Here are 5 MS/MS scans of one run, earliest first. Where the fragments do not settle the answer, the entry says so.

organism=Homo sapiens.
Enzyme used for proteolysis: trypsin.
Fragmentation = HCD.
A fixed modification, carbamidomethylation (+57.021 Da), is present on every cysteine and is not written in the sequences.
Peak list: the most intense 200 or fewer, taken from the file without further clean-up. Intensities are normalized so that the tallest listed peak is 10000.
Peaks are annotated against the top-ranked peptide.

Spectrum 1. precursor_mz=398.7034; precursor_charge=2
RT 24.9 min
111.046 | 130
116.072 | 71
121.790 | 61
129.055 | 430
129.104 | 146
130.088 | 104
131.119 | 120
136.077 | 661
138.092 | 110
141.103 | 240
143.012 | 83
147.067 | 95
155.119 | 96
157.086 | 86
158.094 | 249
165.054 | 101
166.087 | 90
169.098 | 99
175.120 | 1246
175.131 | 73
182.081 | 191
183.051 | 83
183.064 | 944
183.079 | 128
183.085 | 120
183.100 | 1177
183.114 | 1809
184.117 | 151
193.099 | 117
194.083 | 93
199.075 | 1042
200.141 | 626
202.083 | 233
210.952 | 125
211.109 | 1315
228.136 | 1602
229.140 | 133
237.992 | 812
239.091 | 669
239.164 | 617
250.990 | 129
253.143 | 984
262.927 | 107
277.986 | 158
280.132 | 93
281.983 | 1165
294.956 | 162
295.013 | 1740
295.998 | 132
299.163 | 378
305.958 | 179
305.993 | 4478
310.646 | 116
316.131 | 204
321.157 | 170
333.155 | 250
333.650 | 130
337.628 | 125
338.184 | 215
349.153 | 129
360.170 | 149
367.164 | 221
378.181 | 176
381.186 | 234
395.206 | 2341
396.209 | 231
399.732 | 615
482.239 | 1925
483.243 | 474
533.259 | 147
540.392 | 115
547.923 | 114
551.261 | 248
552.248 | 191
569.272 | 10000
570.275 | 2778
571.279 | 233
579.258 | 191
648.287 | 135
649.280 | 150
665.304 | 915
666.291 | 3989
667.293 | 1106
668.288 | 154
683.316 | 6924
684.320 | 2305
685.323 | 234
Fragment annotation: [(175.120, "y1"), (338.184, "y2"), (395.206, "y3"), (482.239, "y4"), (569.272, "y5"), (683.316, "y6"), (228.136, "b2"), (158.094, "y1-NH3"), (321.157, "y2-NH3"), (378.181, "y3-NH3"), (551.261, "y5-H2O"), (552.248, "y5-NH3"), (665.304, "y6-H2O"), (666.291, "y6-NH3"), (333.155, "y6-H2O(2+)"), (333.650, "y6-NH3(2+)"), (211.109, "b2-NH3"), (200.141, "a2"), (202.083, "internal-NS"), (136.077, "immonium Y"), (229.140, "b2+i"), (396.209, "y3+i"), (483.243, "y4+i"), (570.275, "y5+i"), (571.279, "y5+2i"), (667.293, "y6-NH3+i"), (684.320, "y6+i"), (685.323, "y6+2i")]
Peptide call: LNSSGYR
Conf.: 50%
Other possibilities: INSSGYR, 50%
I/L variants: identical fragment masses.

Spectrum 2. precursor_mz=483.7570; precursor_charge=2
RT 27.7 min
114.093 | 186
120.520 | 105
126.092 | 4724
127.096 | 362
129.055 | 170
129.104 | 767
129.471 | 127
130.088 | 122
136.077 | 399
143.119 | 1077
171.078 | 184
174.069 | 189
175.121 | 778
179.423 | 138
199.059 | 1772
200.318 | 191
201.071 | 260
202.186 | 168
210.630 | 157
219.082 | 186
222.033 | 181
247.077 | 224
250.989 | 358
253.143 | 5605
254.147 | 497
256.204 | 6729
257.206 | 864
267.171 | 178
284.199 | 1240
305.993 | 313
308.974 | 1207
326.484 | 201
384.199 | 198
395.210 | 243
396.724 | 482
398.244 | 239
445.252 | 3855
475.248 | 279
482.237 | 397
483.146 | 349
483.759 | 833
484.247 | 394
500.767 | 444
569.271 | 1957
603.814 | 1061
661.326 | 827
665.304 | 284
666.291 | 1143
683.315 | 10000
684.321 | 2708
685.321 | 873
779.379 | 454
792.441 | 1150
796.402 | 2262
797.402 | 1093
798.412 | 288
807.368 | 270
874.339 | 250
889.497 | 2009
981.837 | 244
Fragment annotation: [(175.121, "y1"), (395.210, "y3"), (569.271, "y5"), (683.315, "y6"), (796.402, "y7"), (284.199, "b2"), (398.244, "b3"), (665.304, "y6-H2O"), (666.291, "y6-NH3"), (779.379, "y7-NH3"), (267.171, "b2-NH3"), (143.119, "a1"), (256.204, "a2"), (475.248, "precursor-NH3(2+)"), (483.759, "precursor(2+)"), (136.077, "immonium Y"), (257.206, "a2+i"), (684.321, "y6+i"), (685.321, "y6+2i"), (797.402, "y7+i"), (798.412, "y7+2i")]
Peptide call: (ac)-KLNSSGYR
Conf.: 98%

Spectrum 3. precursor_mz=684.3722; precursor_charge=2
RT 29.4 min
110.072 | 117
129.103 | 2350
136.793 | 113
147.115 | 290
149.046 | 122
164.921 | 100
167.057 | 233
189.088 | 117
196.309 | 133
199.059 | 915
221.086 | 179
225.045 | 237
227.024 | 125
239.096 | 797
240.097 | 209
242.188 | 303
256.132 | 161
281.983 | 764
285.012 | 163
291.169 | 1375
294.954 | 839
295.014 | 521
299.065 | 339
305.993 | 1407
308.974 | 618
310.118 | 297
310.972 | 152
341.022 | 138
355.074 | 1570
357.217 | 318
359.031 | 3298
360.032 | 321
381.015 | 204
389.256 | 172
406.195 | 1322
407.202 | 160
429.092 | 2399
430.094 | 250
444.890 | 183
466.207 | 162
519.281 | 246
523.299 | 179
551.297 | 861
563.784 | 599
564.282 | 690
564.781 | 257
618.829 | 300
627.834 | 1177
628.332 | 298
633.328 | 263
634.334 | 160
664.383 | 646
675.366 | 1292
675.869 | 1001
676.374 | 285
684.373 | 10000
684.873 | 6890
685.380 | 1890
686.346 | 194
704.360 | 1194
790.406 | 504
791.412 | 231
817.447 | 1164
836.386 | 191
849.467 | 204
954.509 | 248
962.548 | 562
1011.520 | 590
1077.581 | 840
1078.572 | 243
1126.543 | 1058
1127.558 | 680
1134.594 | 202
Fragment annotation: [(147.115, "y1"), (291.169, "y3"), (406.195, "y4"), (519.281, "y5"), (633.328, "y6"), (704.360, "y7"), (817.447, "y8"), (954.509, "y9"), (1011.520, "y10"), (1126.543, "y11"), (563.784, "y11(2+)"), (627.834, "y12(2+)"), (242.188, "b2"), (357.217, "b3"), (551.297, "b5"), (664.383, "b6"), (849.467, "b8"), (962.548, "b9"), (1077.581, "b10"), (1134.594, "b11"), (129.103, "y1-H2O"), (686.346, "y7-H2O"), (618.829, "y12-H2O(2+)"), (675.366, "precursor-H2O(2+)"), (684.373, "precursor(2+)"), (310.118, "internal-DGH"), (110.072, "immonium H"), (407.202, "y4+i"), (564.282, "y11(2+)+i"), (564.781, "y11(2+)+2i"), (628.332, "y12(2+)+i"), (634.334, "y6+i"), (675.869, "precursor-H2O(2+)+i"), (676.374, "precursor-H2O(2+)+2i"), (684.873, "precursor(2+)+i"), (685.380, "precursor(2+)+2i")]
Peptide call: IKDGHLANLN(deam)GSK
Conf.: 99%

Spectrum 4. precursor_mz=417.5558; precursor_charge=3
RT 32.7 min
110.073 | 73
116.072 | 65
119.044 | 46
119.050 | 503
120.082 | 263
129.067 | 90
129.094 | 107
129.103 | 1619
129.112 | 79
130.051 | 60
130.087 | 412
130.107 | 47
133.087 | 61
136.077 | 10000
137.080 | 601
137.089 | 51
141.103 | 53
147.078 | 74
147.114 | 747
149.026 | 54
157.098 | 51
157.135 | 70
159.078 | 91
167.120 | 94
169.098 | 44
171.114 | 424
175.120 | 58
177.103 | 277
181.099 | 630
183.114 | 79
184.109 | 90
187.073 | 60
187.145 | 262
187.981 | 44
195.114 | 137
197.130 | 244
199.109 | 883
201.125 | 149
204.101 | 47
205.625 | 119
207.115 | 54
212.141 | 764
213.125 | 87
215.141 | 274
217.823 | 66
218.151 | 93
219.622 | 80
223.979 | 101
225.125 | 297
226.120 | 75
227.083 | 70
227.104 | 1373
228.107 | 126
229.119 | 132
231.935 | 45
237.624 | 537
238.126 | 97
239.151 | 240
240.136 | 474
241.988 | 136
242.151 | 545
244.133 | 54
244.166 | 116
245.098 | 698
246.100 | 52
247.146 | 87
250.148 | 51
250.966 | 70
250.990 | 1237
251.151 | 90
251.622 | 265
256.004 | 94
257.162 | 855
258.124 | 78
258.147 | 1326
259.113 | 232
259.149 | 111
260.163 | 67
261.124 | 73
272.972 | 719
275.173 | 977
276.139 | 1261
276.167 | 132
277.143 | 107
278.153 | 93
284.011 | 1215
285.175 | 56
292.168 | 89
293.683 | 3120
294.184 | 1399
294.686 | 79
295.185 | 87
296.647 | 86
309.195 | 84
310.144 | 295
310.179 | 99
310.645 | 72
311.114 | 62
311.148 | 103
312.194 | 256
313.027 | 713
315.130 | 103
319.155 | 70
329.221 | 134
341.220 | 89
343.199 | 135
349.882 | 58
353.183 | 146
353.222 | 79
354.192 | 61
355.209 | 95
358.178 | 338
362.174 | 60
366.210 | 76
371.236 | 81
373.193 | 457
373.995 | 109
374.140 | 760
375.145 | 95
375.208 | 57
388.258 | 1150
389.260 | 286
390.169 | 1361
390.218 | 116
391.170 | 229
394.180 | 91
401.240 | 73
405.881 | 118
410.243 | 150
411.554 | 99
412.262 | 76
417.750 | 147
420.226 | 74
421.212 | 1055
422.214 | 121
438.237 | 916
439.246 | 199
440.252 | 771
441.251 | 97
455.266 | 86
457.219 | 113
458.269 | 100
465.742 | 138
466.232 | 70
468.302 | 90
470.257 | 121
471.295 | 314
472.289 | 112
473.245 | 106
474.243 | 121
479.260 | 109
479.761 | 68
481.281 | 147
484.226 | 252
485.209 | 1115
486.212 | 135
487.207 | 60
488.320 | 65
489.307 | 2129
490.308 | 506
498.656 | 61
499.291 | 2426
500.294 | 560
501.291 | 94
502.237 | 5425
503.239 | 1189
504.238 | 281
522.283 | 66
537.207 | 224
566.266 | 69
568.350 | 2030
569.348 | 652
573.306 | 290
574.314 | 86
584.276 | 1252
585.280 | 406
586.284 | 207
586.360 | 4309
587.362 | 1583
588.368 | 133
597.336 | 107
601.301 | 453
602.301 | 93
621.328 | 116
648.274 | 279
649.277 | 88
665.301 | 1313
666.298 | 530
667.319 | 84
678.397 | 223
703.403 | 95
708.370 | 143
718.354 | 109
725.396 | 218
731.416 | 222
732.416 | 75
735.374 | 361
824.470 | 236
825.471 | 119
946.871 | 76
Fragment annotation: [(147.114, "y1"), (275.173, "y2"), (388.258, "y3"), (489.307, "y4"), (586.360, "y5"), (293.683, "y5(2+)"), (276.139, "b2"), (373.193, "b3"), (502.237, "b4"), (251.622, "b4(2+)"), (665.301, "b5"), (129.103, "y1-H2O"), (130.087, "y1-NH3"), (257.162, "y2-H2O"), (258.147, "y2-NH3"), (371.236, "y3-NH3"), (471.295, "y4-H2O"), (568.350, "y5-H2O"), (731.416, "y6-H2O"), (366.210, "y6-H2O(2+)"), (479.260, "y8-H2O(2+)"), (212.141, "b2-CH4SO"), (259.113, "b2-NH3"), (309.195, "b3-CH4SO"), (438.237, "b4-CH4SO"), (484.226, "b4-H2O"), (485.209, "b4-NH3"), (601.301, "b5-CH4SO"), (648.274, "b5-NH3"), (474.243, "a4"), (411.554, "precursor-H2O(3+)"), (171.114, "internal-PT-CO"), (181.099, "internal-PT-H2O"), (187.145, "internal-TL-CO"), (197.130, "internal-TL-H2O"), (199.109, "internal-PT"), (215.141, "internal-TL"), (227.104, "internal-PE"), (242.151, "internal-LQ"), (245.098, "internal-M(ox)P"), (261.124, "internal-YP"), (294.184, "internal-PTL-H2O"), (312.194, "internal-PTL"), (343.199, "internal-TLQ"), (362.174, "internal-YPT"), (374.140, "internal-M(ox)PE"), (390.169, "internal-PEY"), (440.252, "internal-PTLQ"), (537.207, "internal-M(ox)PEY"), (136.077, "immonium Y"), (137.080, "immonium Y+i"), (228.107, "internal-PE+i"), (246.100, "internal-M(ox)P+i"), (259.149, "y2-NH3+i"), (277.143, "b2+i"), (295.185, "internal-PTL-H2O+i"), (375.145, "internal-M(ox)PE+i"), (389.260, "y3+i"), (391.170, "internal-PEY+i"), (441.251, "internal-PTLQ+i"), (479.761, "y8-H2O(2+)+i"), (486.212, "b4-NH3+i"), (490.308, "y4+i"), (503.239, "b4+i"), (504.238, "b4+2i"), (569.348, "y5-H2O+i"), (587.362, "y5+i"), (588.368, "y5+2i"), (602.301, "b5-CH4SO+i"), (649.277, "b5-NH3+i"), (666.298, "b5+i"), (732.416, "y6-H2O+i")]
Peptide call: KM(ox)PEYPTLQK
Conf.: 99%

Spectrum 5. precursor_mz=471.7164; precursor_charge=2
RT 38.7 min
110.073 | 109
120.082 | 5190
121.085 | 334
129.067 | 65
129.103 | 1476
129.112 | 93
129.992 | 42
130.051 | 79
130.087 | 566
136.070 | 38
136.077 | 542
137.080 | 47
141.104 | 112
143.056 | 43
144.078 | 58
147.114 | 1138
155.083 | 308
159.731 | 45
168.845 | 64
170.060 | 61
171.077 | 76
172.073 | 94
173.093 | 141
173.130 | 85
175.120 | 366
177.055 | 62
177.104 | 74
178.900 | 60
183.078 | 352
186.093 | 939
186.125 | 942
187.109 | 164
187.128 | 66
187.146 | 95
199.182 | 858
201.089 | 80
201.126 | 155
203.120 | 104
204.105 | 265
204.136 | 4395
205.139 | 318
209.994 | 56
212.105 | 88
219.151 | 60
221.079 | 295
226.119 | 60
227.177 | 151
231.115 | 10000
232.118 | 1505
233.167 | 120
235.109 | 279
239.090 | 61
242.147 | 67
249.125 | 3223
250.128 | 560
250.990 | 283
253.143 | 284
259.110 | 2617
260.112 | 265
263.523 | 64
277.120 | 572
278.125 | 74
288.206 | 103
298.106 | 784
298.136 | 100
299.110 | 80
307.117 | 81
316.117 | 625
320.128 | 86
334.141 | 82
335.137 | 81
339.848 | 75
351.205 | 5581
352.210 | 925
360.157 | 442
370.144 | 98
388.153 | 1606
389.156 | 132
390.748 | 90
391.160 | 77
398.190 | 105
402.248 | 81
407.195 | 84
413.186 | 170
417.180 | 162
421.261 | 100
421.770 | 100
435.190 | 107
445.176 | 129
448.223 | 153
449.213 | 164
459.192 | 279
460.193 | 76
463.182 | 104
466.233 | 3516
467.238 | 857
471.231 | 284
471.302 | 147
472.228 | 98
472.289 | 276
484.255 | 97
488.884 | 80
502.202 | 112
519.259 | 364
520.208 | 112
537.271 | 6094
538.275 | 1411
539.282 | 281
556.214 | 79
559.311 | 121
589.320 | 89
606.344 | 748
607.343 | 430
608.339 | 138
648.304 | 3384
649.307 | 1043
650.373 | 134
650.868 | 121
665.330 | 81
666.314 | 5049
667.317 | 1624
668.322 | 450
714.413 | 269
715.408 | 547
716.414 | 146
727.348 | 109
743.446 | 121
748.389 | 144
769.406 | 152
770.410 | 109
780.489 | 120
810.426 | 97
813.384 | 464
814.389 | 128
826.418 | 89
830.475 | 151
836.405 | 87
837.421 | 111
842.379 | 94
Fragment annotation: [(147.114, "y1"), (204.136, "y2"), (351.205, "y3"), (466.233, "y4"), (537.271, "y5"), (666.314, "y6"), (813.384, "y7"), (407.195, "y7(2+)"), (277.120, "b2"), (129.103, "y1-H2O"), (130.087, "y1-NH3"), (186.125, "y2-H2O"), (187.109, "y2-NH3"), (448.223, "y4-H2O"), (648.304, "y6-H2O"), (398.190, "y7-H2O(2+)"), (259.110, "b2-H2O"), (388.153, "b3-H2O"), (459.192, "b4-H2O"), (249.125, "a2"), (173.093, "internal-EA-CO"), (183.078, "internal-EA-H2O"), (201.089, "internal-EA"), (298.106, "internal-EAN(deam)-H2O"), (316.117, "internal-EAN(deam)"), (320.128, "internal-N(deam)FG"), (334.141, "internal-AN(deam)F"), (120.082, "immonium F"), (121.085, "immonium F+i"), (187.128, "y2-H2O+i"), (205.139, "y2+i"), (250.128, "a2+i"), (260.112, "b2-H2O+i"), (278.125, "b2+i"), (299.110, "internal-EAN(deam)-H2O+i"), (352.210, "y3+i"), (389.156, "b3-H2O+i"), (460.193, "b4-H2O+i"), (467.238, "y4+i"), (538.275, "y5+i"), (539.282, "y5+2i"), (649.307, "y6-H2O+i"), (667.317, "y6+i"), (668.322, "y6+2i"), (814.389, "y7+i")]
Peptide call: EFEAN(deam)FGK
Conf.: 99%